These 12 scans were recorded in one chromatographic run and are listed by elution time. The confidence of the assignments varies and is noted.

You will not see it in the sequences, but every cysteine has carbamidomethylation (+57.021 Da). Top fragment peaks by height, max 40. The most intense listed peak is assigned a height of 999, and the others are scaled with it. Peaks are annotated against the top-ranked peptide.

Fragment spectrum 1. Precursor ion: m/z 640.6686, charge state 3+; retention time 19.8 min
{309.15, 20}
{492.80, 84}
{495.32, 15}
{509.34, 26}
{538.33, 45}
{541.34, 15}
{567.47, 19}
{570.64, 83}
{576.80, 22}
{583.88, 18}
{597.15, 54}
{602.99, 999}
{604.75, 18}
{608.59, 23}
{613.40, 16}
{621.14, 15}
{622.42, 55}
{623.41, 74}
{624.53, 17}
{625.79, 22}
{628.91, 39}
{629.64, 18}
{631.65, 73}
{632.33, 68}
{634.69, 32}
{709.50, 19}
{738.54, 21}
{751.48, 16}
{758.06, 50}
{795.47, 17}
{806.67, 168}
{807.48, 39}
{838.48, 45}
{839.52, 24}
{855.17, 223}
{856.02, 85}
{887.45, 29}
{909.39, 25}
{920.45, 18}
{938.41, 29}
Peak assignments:
602.99	b12²⁺
538.33	b11²⁺
887.45	b17²⁺
What it could be:
#1 APGPDGPDRVLELFDPPK [very low, 35%]

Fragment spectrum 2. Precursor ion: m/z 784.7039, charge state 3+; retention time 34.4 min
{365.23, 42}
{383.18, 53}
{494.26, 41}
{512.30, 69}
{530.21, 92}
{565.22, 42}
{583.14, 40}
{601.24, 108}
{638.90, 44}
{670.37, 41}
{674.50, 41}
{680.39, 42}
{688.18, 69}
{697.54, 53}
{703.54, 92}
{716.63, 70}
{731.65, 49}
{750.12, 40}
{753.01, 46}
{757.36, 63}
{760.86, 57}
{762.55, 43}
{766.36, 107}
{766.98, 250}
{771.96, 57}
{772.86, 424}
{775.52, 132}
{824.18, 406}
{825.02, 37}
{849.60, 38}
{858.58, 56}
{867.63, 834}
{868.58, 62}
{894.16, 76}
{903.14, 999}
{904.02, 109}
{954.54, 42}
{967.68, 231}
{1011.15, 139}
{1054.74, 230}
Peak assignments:
903.14	y16²⁺
867.63	y15²⁺
824.18	y14²⁺
967.68	y17²⁺
1054.74	y19²⁺
1011.15	y18²⁺
601.24	b6-H2O
530.21	b5-H2O or y9²⁺
703.54	y19³⁺
716.63	y12²⁺
What it could be:
#1 EDSSEASSQEEDVLQHAIIHK [fairly high, 90%]

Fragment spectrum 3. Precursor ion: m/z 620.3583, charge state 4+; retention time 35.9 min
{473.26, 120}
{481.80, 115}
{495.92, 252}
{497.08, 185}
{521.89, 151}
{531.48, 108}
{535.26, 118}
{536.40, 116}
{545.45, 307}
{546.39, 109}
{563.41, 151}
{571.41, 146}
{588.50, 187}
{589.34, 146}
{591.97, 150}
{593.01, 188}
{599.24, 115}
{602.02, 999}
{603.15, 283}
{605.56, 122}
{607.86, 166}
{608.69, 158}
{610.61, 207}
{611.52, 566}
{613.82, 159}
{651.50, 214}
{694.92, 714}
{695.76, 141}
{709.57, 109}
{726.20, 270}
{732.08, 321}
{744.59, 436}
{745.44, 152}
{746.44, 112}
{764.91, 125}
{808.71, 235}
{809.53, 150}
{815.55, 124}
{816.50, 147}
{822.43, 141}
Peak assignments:
694.92	y11²⁺
732.08	y18³⁺
What it could be:
#1 RQVILLHTELERSLEYLPLR [medium, 70%]

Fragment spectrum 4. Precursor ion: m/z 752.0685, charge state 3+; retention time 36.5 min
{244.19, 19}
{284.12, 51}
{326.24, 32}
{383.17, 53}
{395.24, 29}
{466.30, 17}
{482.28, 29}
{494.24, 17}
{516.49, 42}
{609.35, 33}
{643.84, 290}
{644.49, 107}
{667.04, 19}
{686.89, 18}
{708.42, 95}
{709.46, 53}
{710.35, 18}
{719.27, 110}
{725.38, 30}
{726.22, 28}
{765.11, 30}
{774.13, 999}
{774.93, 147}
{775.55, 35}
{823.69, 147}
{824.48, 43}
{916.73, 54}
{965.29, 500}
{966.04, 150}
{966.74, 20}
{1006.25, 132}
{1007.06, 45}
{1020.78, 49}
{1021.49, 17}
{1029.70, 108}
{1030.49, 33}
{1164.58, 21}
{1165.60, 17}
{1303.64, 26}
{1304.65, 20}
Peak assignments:
774.13	y15²⁺
965.29	y18²⁺
643.84	y18³⁺
823.69	y16²⁺
1006.25	b19²⁺
719.27	y20³⁺
1029.70	y19²⁺
708.42	b6
916.73	y17²⁺
709.46	b6 M+1
1020.78	y19-H2O²⁺
516.49	y15³⁺
609.35	b5
326.24	b3
765.11	y15-H2O²⁺
395.24	a4
244.19	y2
What it could be:
#1 VPEPWVPPSSAPREPSSPLPK [fairly high, 90%]

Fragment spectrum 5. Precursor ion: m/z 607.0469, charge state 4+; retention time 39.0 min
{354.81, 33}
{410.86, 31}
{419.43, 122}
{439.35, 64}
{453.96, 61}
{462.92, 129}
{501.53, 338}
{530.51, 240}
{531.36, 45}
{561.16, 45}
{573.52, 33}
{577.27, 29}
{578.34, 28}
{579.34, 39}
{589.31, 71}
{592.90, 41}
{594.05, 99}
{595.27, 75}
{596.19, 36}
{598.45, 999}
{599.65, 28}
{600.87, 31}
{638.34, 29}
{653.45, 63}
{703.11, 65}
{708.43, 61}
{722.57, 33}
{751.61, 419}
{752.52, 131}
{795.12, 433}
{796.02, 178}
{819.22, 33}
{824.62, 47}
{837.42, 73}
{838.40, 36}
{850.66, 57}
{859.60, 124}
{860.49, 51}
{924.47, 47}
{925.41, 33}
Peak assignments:
795.12	y13²⁺
751.61	y12²⁺
501.53	y12³⁺
530.51	y13³⁺ or y8²⁺
462.92	b8²⁺
859.60	y14²⁺
419.43	b7²⁺
837.42	b7
653.45	y10²⁺
708.43	b6
924.47	b8
838.40	b7 M+1
925.41	b8 M+1
577.27	b5-H2O
What it could be:
#1 EHLSQLESPVVFCHNDLLCK [fairly high, 90%]

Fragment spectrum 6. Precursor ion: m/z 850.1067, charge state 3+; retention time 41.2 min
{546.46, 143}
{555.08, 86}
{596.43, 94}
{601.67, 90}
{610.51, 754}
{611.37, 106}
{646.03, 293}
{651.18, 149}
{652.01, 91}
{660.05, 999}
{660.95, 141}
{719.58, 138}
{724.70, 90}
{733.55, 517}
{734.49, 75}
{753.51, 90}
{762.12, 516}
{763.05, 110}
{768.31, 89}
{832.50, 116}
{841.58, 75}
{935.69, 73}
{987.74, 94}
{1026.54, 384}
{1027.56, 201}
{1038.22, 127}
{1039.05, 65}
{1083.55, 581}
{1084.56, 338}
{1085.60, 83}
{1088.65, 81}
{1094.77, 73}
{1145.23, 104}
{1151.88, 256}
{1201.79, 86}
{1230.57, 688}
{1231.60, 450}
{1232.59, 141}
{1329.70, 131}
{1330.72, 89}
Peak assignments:
660.05	b11²⁺
610.51	b10²⁺
1230.57	y10
1083.55	y9
733.55	b12²⁺
762.12	b13²⁺
1231.60	y10 M+1
1026.54	y8
1084.56	y9 M+1
1151.88	y19²⁺
1027.56	y8 M+1
546.46	b9²⁺
1329.70	y11
1038.22	y17²⁺
832.50	b7-NH3
1145.23	b19²⁺
987.74	y16²⁺
768.31	y19³⁺
1330.72	y11 M+1
1201.79	b20²⁺
1088.65	b18²⁺
841.58	y14-H2O²⁺
1094.77	y18²⁺
What it could be:
#1 FVNLTHHNQQVFGPYYTEILK [high, 99%]

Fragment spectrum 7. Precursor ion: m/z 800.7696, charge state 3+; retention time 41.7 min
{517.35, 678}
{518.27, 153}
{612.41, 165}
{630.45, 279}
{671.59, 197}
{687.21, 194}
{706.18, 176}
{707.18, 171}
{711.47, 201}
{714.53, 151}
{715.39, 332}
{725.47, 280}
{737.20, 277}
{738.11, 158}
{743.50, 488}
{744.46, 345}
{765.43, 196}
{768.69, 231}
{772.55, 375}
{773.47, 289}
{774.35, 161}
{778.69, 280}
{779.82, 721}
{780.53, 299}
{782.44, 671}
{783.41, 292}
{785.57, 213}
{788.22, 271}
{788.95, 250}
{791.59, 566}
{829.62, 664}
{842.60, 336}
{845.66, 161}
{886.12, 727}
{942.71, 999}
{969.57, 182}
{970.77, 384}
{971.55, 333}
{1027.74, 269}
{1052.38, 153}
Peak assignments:
942.71	b17²⁺
886.12	b16²⁺
779.82	b14²⁺
517.35	y5
829.62	b15²⁺
743.50	y7
842.60	y8
725.47	y7-H2O
630.45	y6
1027.74	b19²⁺
711.47	b6
671.59	b12-H2O²⁺
612.41	y6-H2O
845.66	y16²⁺
518.27	y5 M+1
1052.38	y19²⁺
What it could be:
#1 ALLQERPSTESM(+15.99)QAVILGLTAR [fairly high, 90%]

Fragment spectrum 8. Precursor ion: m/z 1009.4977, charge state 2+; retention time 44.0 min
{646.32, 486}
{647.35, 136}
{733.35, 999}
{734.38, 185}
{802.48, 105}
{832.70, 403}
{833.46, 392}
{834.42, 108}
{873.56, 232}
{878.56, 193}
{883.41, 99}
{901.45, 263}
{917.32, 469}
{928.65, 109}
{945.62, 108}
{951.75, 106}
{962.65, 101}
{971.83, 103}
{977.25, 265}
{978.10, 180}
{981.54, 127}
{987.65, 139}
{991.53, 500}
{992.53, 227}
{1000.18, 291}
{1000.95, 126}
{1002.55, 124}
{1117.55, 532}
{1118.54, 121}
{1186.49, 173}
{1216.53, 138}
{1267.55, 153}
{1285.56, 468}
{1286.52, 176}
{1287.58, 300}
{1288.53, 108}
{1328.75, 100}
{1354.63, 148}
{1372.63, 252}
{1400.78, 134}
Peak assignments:
733.35	y7
1117.55	y11
646.32	y6
1285.56	b13
1287.58	y13
901.45	b9
1372.63	b14
734.38	y7 M+1
1286.52	b13 M+1
1186.49	b12
1267.55	b13-H2O
1354.63	b14-H2O
1216.53	y12
647.35	y6 M+1
1400.78	y14
1002.55	y10
1118.54	y11 M+1
945.62	y9 or y18²⁺
1288.53	y13 M+1
802.48	b8
883.41	b9-H2O
What it could be:
#1 AGSSEWLAVDGLVSPSNNSK [fairly high, 90%]

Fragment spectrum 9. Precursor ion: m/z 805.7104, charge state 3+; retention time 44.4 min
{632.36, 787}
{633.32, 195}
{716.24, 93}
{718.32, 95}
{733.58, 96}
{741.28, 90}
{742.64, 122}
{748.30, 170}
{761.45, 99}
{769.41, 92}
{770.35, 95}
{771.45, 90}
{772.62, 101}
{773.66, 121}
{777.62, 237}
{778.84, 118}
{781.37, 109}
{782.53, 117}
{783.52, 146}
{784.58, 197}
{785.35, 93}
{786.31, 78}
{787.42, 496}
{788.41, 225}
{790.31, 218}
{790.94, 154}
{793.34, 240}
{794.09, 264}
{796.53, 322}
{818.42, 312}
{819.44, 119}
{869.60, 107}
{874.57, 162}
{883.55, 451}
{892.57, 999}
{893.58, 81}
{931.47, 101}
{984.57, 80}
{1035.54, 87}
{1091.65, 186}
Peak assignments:
892.57	b15²⁺
632.36	y6
883.55	b15-H2O²⁺
818.42	y7
633.32	y6 M+1
1091.65	y9 or b19²⁺
874.57	b8
819.44	y7 M+1
931.47	y8
984.57	b17²⁺
What it could be:
#1 RISDDDTATSDFCLWPSTLSK [fairly high, 90%]

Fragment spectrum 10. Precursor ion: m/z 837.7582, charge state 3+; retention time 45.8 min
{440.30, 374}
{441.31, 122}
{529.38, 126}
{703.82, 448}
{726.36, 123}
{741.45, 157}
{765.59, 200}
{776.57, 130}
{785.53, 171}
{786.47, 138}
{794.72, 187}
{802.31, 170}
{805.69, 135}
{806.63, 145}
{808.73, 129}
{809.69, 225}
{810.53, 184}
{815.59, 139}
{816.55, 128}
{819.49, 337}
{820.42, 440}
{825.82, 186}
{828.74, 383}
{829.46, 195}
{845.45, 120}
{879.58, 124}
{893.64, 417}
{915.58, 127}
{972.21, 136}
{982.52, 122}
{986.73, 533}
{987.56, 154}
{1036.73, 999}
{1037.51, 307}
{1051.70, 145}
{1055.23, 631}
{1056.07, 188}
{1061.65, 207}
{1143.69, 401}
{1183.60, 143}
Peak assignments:
1036.73	b18²⁺
1055.23	y18²⁺
986.73	y17²⁺
703.82	y18³⁺
893.64	y16²⁺
440.30	y4
765.59	b14²⁺
972.21	b17²⁺
915.58	b16²⁺
726.36	b6
441.31	y4 M+1
982.52	y8
845.45	y7
What it could be:
#1 SMAIHWGTFALANEHYLEPPVK [fairly high, 90%]

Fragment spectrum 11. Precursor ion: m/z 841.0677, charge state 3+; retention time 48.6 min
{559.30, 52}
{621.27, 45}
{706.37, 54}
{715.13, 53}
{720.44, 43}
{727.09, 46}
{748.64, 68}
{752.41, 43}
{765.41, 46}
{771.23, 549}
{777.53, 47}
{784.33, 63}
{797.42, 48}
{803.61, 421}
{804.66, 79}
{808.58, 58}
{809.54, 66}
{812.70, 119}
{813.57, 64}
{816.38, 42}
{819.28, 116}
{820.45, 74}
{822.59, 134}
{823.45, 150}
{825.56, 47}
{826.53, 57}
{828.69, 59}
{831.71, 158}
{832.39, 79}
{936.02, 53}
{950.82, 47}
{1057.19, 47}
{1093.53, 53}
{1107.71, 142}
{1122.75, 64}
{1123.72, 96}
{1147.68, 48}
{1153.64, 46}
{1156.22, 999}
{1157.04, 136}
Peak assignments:
1156.22	y19²⁺
771.23	y19³⁺ or b14²⁺
803.61	y20³⁺
1107.71	y18²⁺
1123.72	b19²⁺
832.39	y6-NH3
936.02	y15²⁺
1093.53	y8
621.27	y4
What it could be:
#1 LPPPMDCPAALHQLMLDCWQK [fairly high, 90%]

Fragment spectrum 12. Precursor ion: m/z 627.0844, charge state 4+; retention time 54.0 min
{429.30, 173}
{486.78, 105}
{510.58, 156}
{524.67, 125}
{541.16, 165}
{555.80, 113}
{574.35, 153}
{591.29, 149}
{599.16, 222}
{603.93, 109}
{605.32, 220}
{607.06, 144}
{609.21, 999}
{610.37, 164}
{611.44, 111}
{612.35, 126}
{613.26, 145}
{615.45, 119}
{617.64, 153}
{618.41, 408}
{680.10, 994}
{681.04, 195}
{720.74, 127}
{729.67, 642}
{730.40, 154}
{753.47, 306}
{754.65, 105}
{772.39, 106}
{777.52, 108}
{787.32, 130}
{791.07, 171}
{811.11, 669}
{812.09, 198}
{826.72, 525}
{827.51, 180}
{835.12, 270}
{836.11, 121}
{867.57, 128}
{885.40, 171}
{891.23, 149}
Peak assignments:
680.10	y13²⁺ or b6
729.67	b15²⁺
618.41	y6
891.23	b9
What it could be:
#1 LAEPLRGGPTGPQSPACVVPTATTK [fairly high, 90%]

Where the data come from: Sample conditions: run type: standard; material: synthetic tryptic peptide pool. The instrument in this experiment was Orbitrap Fusion ETD; ions were fragmented by CID. MS2 resolution: low (0.5 m/z tolerance). The sample consists of synthetic peptides.